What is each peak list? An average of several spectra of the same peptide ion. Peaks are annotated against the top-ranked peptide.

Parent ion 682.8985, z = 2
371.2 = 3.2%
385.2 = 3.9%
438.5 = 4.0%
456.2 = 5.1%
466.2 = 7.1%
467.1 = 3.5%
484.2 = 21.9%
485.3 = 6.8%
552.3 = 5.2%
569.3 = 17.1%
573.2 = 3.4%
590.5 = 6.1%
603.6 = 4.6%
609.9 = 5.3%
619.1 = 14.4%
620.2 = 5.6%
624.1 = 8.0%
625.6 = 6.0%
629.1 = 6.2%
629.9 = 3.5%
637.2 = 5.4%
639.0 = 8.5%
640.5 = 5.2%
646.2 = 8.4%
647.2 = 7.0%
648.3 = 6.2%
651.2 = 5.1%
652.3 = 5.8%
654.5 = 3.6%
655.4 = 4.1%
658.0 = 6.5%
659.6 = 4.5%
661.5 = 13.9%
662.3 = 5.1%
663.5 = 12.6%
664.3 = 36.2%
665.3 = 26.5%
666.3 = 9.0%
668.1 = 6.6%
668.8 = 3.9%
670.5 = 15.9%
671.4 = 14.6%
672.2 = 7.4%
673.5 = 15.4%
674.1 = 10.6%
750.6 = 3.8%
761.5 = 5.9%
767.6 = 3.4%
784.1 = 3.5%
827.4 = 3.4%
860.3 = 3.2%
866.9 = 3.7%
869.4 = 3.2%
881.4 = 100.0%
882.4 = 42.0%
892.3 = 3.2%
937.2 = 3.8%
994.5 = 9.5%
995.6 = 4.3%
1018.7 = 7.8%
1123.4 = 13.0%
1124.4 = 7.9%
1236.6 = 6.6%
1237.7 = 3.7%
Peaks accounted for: 881.4 (y_8) | 994.5 (y_9) | 1123.4 (y_10) | 1236.6 (y_11) | 619.1 (y_11++) | 371.2 (b_3) | 484.2 (b_4) | 466.2 (b_4-H2O) | 456.2 (a_4) | 674.1 (parent-H2O++) | 485.3 (b_4 M+1) | 882.4 (y_8 M+1) | 995.6 (y_9 M+1) | 1124.4 (y_10 M+1) | 1237.7 (y_11 M+1)
Assignment: KIEIPLPNEVGR
Reliability: 99%
From protein: Probable 26S proteasome subunit rpt4 (rpt4, O74445) | Location: 297-308

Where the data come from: Origin (species): Schizosaccharomyces pombe. Fragmentation used: CID. Expect fragment mass errors of up to 0.5 m/z.